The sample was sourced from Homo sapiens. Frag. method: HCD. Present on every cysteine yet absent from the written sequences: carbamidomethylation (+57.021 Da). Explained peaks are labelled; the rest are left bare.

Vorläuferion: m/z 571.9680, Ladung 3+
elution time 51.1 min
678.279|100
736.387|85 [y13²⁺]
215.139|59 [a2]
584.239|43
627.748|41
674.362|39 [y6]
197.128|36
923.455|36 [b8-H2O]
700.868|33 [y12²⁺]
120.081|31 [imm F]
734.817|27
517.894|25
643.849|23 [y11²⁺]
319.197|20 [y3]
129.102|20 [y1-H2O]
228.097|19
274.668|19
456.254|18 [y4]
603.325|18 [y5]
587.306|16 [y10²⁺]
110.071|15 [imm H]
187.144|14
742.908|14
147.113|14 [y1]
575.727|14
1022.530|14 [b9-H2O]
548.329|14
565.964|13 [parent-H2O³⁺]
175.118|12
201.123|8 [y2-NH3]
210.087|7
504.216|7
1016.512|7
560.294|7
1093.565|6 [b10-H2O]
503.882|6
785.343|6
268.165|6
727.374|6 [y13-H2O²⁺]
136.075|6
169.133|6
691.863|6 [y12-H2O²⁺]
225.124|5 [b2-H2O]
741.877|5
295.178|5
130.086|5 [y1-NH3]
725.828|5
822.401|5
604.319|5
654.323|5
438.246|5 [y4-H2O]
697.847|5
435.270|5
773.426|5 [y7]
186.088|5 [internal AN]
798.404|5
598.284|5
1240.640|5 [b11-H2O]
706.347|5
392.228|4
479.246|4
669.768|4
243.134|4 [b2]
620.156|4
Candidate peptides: {"ELANIRDEVAFHTAK": "99%"}
Modified residues: none | Chemical formula: C75H120N22O24 | Error: -1.4 ppm | Explained intensity: 50% | Bond coverage: 10 of 14 | Protein match: Microtubule-associated tumor suppressor candidate 2 (MTUS2, Q5JR59) | Location: 1053-1067